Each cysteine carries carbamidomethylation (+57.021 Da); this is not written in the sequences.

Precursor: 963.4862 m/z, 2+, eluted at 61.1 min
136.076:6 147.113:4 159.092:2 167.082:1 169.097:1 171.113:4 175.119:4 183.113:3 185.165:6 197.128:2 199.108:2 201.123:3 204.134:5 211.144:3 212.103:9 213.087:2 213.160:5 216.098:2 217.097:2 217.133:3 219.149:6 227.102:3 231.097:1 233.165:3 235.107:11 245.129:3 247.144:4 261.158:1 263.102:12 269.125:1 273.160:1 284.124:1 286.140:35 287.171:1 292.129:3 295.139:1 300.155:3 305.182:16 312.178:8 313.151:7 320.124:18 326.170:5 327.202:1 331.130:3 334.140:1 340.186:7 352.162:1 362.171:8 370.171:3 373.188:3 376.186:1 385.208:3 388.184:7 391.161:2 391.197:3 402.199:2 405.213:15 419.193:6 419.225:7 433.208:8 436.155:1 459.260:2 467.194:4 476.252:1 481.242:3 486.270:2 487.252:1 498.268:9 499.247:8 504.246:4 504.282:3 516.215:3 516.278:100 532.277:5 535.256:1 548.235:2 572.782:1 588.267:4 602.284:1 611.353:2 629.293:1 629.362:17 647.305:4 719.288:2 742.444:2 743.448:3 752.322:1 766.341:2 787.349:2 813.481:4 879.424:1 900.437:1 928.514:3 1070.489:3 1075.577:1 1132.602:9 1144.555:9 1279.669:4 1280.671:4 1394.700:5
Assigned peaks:
| m/z | ion |
|---|---|
| 147.113 | y1 |
| 204.134 | y2 |
| 305.182 | y3 |
| 419.225 | y4 |
| 516.278 | y5 |
| 629.362 | y6 |
| 742.444 | y7 |
| 813.481 | y8 |
| 928.514 | y9 |
| 1075.577 | y10 |
| 1132.602 | y11 |
| 1279.669 | y12 |
| 1394.700 | y13 |
| 171.113 | b2 |
| 286.140 | b3 |
| 433.208 | b4 |
| 532.277 | b5 |
| 647.305 | b6 |
| 287.171 | y3-H2O |
| 402.199 | y4-NH3 |
| 498.268 | y5-H2O |
| 499.247 | y5-NH3 |
| 611.353 | y6-H2O |
| 629.293 | b6-H2O |
| 405.213 | a4 |
| 504.282 | a5 |
| 211.144 | internal-LP |
| 212.103 | internal-PN |
| 216.098 | internal-NT |
| 219.149 | internal-FV-CO |
| 235.107 | internal-DF-CO |
| 247.144 | internal-FV |
| 263.102 | internal-DF |
| 295.139 | internal-PNT-H2O |
| 300.155 | internal-DAL |
| 313.151 | internal-PNT |
| 320.124 | internal-GDF |
| 334.140 | internal-FDA |
| 362.171 | internal-DFV |
| 370.171 | internal-PNTG |
| 391.161 | internal-GFDA |
| 419.193 | internal-GDFV |
| 467.194 | internal-DFGF |
| 1280.671 | y12 isotope |
Candidates, best first: {"LGDFVDFGFDALLPNTGK": "99%"}
Formula: C90H132N20O27; Monoisotopic mass: 1924.9571 Da; Intensity explained: 72%; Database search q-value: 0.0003; Observed mass: 1924.958 Da; Order not shown by the fragments: L1-G2

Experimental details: The digest was prepared with trypsin. Acquired on Q Exactive with HCD.